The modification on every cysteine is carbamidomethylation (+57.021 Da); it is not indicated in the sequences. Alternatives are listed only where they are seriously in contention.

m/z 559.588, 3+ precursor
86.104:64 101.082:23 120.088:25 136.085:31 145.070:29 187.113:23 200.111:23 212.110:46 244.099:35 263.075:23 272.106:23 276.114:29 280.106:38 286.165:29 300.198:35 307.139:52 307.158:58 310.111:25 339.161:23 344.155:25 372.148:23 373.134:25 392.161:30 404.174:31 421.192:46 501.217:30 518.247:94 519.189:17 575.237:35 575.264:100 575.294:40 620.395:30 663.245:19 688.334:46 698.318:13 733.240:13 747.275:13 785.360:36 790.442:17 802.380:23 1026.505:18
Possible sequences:
1. GDAQDM(ox)QLNIGPNCK (high, 99%)
Modifications: oxidation on M6
Chemical formula: C66H109N21O26S2
Explained intensity: 36%
Bonds covered: 7 of 14
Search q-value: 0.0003
Order not shown by the fragments: G1-Q4, D5-L8, C14-K15
Assigned peaks: y2 (307.139), a4 (344.155), b4 (372.148), y3 (421.192), y4-NH3 (501.217), y4 (518.247), y5 (575.264), y6 (688.334), y7-NH3 (785.360), y7 (802.380), y9-NH3 (1026.505)

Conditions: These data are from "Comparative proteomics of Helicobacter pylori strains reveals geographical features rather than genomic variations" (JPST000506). Sample conditions: organism: Helicobacter pylori. Cleavage enzyme: trypsin.